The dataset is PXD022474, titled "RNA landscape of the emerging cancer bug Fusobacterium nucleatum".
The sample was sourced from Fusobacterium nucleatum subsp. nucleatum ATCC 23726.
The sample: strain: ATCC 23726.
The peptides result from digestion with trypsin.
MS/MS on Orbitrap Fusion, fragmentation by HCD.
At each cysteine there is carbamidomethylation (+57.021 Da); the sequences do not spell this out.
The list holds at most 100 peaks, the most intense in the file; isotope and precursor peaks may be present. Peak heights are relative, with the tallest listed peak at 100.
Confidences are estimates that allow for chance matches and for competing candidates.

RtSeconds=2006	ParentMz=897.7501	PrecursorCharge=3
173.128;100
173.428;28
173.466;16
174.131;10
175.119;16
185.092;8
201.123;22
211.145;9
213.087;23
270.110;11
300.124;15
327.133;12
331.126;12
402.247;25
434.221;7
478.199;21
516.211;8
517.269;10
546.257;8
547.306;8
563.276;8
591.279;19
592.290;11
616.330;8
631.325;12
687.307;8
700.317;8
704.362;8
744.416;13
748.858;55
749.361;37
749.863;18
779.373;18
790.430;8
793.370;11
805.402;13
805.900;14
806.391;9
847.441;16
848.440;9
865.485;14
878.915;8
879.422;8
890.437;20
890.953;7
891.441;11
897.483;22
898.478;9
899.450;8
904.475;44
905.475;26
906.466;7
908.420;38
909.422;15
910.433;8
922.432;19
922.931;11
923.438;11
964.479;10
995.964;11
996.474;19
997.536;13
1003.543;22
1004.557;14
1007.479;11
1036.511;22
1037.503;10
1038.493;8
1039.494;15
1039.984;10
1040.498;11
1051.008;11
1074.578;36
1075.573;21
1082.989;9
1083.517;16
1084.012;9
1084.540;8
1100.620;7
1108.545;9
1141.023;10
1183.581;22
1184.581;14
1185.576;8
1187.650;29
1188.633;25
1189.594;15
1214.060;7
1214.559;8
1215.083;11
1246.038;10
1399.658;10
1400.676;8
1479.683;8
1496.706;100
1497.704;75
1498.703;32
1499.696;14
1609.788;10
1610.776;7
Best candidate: SIGGPDSSFSM(ox)LPSEFKEM(diox)VDNIR, probability 0.90
Modified residues: oxidation on M11 and dioxidation on M19
Mass error: +3.0 ppm
Bonds covered: 17 of 23
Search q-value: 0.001
Source protein: Pseudaminic acid synthase (pseI, D5RFF8)
Location: 398-421
Protein's organism: Fusobacterium nucleatum
Precursor neutral mass: 2690.228 Da
Stretches of unproven order: S1-I2, G3-D6, S14-E15, N22-I23
Assigned peaks: 173.128 a2 | 174.131 a2 iso1 | 175.119 y1 | 185.092 internal-PS | 201.123 b2 | 211.145 internal-LP | 213.087 internal-PD | 270.110 internal-GPD | 402.247 y3 | 517.269 y4 | 592.290 y9(2+) | 616.330 y5 | 700.317 y11(2+) | 748.858 y12(2+) | 749.361 y12(2+) iso1 | 749.863 y12(2+) iso2 | 779.373 y6 | 805.402 y13(2+) | 805.900 y13(2+) iso1 | 878.915 y14(2+) | 879.422 y14(2+) iso1 | 890.437 y15-CH4SO(2+) | 908.420 y7 | 909.422 y7 iso1 | 922.432 y15(2+) | 922.931 y15(2+) iso1 | 923.438 y15(2+) iso2 | 995.964 y16(2+) | 996.474 y16(2+) iso1 | 1007.479 y17-CH4SO(2+) | 1036.511 y8 | 1039.494 y17(2+) | 1082.989 y18(2+) | 1183.581 y9 | 1184.581 y9 iso1 | 1185.576 y9 iso2 | 1214.060 y22-CH4SO(2+) | 1214.559 y22-CH4SO(2+) iso1 | 1246.038 y22(2+) | 1399.658 y11 | 1479.683 y12-NH3 | 1496.706 y12 | 1497.704 y12 iso1 | 1498.703 y12 iso2 | 1499.696 y12 iso3 | 1609.788 y13